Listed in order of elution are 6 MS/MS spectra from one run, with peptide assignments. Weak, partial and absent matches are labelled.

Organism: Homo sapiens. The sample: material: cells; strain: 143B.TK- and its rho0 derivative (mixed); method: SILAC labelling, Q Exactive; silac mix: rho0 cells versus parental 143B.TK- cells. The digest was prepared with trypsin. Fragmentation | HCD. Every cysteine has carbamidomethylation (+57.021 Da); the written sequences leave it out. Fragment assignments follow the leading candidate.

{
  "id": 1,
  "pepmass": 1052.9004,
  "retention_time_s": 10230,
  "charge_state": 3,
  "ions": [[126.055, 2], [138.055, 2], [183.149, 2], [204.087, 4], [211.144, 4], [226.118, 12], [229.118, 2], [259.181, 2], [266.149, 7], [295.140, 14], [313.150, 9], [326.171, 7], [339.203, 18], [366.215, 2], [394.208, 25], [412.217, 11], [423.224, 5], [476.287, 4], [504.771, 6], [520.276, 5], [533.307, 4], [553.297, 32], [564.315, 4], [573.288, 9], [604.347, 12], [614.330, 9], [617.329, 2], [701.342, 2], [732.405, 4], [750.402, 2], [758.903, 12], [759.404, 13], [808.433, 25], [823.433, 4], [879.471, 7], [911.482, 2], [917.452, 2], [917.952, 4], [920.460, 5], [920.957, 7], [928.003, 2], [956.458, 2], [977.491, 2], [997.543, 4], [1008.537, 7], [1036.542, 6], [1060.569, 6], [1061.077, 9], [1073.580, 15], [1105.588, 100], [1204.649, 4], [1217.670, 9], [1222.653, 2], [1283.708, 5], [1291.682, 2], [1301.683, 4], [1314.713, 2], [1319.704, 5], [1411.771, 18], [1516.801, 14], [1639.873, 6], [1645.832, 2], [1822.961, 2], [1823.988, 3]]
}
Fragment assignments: 573.288 is y5, 701.342 is y6, 911.482 is y8, 1008.537 is y9, 504.771 is y9^2, 1105.588 is y10, 553.297 is y10^2, 1204.649 is y11, 1291.682 is y12, 1516.801 is y14, 758.903 is y14^2, 879.471 is y16^2, 928.003 is y17^2, 1060.569 is y20^2, 229.118 is b2, 326.171 is b3, 423.224 is b4, 520.276 is b5, 617.329 is b6, 1036.542 is b10, 1301.683 is b13, 1639.873 is b16, 183.149 is LP-CO internal, 211.144 is LP internal, 226.118 is PQ internal, 266.149 is PPA internal, 295.140 is PQS-H2O internal, 313.150 is PQS internal, 339.203 is PIQ internal, 394.208 is QPPA internal, 412.217 is PQSV internal, 476.287 is PPAPI internal, 533.307 is PPPIQ internal, 564.315 is PIQPQ internal, 604.347 is PPAPIQ internal, 614.330 is PPPPPQ internal, 759.404 is y14^2 iso1, 1061.077 is y20^2 iso1
Call: DLPPPPPPPQPPAPIQPQSVPPPIQPEAEK isolated at M+1
Reliability: fairly high, 90%
Modified residues: none; Share of listed intensity explained: 75%

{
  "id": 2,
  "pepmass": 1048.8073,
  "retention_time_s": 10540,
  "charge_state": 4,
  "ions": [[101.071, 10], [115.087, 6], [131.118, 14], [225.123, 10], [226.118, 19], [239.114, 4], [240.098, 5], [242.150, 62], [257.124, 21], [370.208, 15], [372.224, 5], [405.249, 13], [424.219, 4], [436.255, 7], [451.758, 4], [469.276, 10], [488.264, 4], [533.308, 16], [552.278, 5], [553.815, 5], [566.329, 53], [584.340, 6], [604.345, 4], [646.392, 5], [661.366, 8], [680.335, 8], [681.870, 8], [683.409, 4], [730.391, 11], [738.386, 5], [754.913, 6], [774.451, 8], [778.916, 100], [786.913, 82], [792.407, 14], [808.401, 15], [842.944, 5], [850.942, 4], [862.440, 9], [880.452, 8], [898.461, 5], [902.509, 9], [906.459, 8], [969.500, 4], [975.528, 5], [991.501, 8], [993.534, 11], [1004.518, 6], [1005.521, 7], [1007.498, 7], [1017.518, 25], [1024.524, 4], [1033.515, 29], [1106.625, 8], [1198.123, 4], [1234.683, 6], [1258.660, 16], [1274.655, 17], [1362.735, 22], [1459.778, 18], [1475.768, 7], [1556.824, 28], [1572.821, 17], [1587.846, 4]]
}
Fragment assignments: 372.224 is y3, 469.276 is y4, 566.329 is y5, 1024.524 is y9, 1459.778 is y13, 730.391 is y13^2, 1556.824 is y14, 778.916 is y14^2, 842.944 is y15^2, 242.150 is b2, 436.255 is b4, 533.308 is b5, 646.392 is b6, 774.451 is b7, 902.509 is b8, 1274.655 is b11, 1007.498 is y9-NH3, 898.461 is y16-NH3^2, 225.123 is b2-NH3, 226.118 is QP internal, 257.124 is QQ internal, 370.208 is LQQ internal, 405.249 is PPPL internal, 424.219 is QPPT internal, 552.278 is PPTQQ internal, 604.345 is PPPLQA internal, 661.366 is PPPLQQ internal, 680.335 is PPTQQQ internal, 101.071 is Q immonium
Call: LQPPPLQQM(+15.99)PQPPTQQQVTILQQPPPLQAMQQPPPQK
Reliability: fairly high, 90%
Modified residues: oxidation on M9; Error: +0.7 ppm; Share of listed intensity explained: 56%

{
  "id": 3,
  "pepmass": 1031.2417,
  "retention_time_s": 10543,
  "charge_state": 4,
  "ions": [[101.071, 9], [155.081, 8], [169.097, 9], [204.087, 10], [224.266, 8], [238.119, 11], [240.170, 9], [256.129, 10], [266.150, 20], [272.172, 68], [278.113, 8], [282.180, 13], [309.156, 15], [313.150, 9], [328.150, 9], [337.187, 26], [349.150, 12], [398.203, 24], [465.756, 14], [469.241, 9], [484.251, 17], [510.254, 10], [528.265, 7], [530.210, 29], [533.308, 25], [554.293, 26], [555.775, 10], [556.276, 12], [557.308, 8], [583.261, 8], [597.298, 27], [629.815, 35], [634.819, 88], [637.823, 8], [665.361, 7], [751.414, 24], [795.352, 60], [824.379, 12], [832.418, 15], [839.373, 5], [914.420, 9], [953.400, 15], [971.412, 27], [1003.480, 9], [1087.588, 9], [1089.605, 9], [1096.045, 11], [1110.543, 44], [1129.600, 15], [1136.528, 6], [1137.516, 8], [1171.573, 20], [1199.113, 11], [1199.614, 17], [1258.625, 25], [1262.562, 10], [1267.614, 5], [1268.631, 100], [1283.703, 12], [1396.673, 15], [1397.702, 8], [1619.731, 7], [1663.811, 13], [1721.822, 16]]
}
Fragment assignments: 272.172 is y2, 484.251 is y4, 914.420 is y8, 1110.543 is y10, 555.775 is y10^2, 1396.673 is y13, 832.418 is y16^2, 1096.045 is y21^2, 530.210 is b5, 795.352 is b8, 266.150 is PPA internal, 282.180 is PAL internal, 313.150 is PSQ internal, 328.150 is PET internal, 337.187 is APPA internal, 528.265 is PETSL internal, 554.293 is PGISAQ internal, 101.071 is Q immonium, 556.276 is y10^2 iso1
Call: SPETDPPAPPALESDNPSQPETSLPGISAQPVSDLDPDPR isolated at M+1
Reliability: low, 50%
Close rivals: SPETDPPAPPALESDN(+0.98)PSQPETSLPGISAQPVSDLDPDPR - very low, 10%

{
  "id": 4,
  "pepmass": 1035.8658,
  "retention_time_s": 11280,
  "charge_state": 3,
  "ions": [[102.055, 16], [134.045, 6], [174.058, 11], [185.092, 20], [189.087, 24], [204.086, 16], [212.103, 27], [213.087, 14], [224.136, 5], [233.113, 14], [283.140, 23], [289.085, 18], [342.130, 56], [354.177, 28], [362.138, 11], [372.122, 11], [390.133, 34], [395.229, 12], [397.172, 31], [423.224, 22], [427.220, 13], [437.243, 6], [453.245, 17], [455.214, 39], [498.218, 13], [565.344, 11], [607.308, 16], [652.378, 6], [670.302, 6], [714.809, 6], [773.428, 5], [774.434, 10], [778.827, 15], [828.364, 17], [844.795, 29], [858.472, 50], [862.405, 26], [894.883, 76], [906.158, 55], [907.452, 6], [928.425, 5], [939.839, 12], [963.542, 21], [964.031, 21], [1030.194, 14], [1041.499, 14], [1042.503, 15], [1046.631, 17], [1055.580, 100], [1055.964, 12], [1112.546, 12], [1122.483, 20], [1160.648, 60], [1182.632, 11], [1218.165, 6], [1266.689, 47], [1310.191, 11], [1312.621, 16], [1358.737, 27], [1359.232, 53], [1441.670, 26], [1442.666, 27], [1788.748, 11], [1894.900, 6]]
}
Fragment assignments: 565.344 is y5, 652.378 is y6, 1046.631 is y10, 858.472 is y16^2, 963.542 is y18^2, 1055.580 is y20^2, 1160.648 is y22^2, 1218.165 is y23^2, 1266.689 is y24^2, 1310.191 is y25^2, 1358.737 is y26^2, 906.158 is y26^3, 939.839 is y27^3, 174.058 is b1, 289.085 is b2, 390.133 is b3, 372.122 is b3-H2O, 362.138 is a3, 1030.194 is parent-NH3^3, 395.229 is PLPS internal, 397.172 is PSPD internal, 423.224 is PDPL internal, 607.308 is PSPDPL internal, 670.302 is PGEEEK internal, 102.055 is E immonium, 1359.232 is y26^2 iso1
Call: (+42.01)-MDTPSPDPLPSPLPGEEEKPLALSPPVPR
Reliability: fairly high, 90%
Modified residues: acetylation on the N-terminus; Error: +0.5 ppm; Share of listed intensity explained: 49%

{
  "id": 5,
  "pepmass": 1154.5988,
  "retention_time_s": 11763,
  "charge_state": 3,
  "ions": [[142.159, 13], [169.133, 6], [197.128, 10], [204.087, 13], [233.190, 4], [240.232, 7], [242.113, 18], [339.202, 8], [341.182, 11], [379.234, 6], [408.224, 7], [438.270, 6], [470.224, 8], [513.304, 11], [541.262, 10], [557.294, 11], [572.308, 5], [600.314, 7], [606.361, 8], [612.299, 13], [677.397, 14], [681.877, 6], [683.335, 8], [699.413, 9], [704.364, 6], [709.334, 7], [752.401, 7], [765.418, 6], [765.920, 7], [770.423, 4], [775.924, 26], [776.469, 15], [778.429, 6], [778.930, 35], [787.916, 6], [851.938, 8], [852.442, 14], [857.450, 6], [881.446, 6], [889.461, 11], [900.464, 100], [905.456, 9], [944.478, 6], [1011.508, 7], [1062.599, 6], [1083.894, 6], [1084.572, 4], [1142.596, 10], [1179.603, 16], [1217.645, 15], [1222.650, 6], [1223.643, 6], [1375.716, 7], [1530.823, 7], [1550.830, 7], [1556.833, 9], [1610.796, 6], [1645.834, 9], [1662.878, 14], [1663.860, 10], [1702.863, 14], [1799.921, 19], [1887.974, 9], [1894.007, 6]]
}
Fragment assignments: 557.294 is y5, 704.364 is y6, 1223.643 is y11, 1702.863 is y16, 851.938 is y16^2, 1799.921 is y17, 900.464 is y17^2, 1645.834 is y32^2, 513.304 is b4, 1011.508 is b9, 1179.603 is b11, 1375.716 is b13, 1662.878 is b16, 1084.572 is y21-H2O^2, 1217.645 is y24-NH3^2, 470.224 is PADVS internal, 852.442 is y16^2 iso1
Call: (+43.01)-KILDPNTGEPAPVLSSPPPADVSTFLAFPSPEK
Reliability: fairly high, 90%
Modified residues: carbamylation on the N-terminus; Error: -0.6 ppm; Share of listed intensity explained: 39%

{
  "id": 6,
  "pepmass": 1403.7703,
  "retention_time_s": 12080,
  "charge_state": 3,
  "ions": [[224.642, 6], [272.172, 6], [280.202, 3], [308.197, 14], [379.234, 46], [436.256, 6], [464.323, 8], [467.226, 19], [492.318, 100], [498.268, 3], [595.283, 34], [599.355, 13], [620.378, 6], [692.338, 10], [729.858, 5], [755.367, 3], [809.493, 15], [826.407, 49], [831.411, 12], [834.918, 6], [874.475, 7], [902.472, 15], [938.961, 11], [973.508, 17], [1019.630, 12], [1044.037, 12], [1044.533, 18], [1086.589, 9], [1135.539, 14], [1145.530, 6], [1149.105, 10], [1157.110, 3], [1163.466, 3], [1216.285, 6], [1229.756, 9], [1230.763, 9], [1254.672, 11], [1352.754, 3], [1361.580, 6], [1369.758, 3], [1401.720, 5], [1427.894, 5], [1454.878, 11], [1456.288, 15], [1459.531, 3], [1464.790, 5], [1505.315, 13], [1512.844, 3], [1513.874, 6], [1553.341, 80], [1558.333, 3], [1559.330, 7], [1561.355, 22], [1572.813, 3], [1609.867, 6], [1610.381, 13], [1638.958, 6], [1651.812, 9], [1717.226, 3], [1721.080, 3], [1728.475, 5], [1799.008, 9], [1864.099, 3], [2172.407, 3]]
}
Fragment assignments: 272.172 is y2, 498.268 is y4, 755.367 is y6, 1135.539 is y10, 1651.812 is y15, 826.407 is y15^2, 938.961 is y17^2, 1044.037 is y19^2, 1149.105 is y21^2, 1456.288 is y27^2, 1553.341 is y29^2, 1609.867 is y30^2, 1799.008 is b18, 467.226 is b5-NH3, 595.283 is b6-NH3, 692.338 is b7-NH3, 902.472 is b9-NH3, 973.508 is b10-NH3, 1086.589 is b11-NH3, 308.197 is PPL internal, 379.234 is PPLA internal, 436.256 is QPPL internal, 492.318 is PPLAL internal, 599.355 is PPPPPL internal, 1044.533 is y19^2 iso1, 1610.381 is y30^2 iso1
Call: QLGGQQPPLALPPPPPLPLPLPLPQPPPPQPPADEQPEPR isolated at M+1
Reliability: low, 55%
Close rivals: Q(+0.98)LGGQQPPLALPPPPPLPLPLPLPQPPPPQPPADEQPEPR - very low, 20%; QLGGQ(+0.98)QPPLALPPPPPLPLPLPLPQPPPPQPPADEQPEPR - very low, 5%; QLGGQQ(+0.98)PPLALPPPPPLPLPLPLPQPPPPQPPADEQPEPR - very low, 5%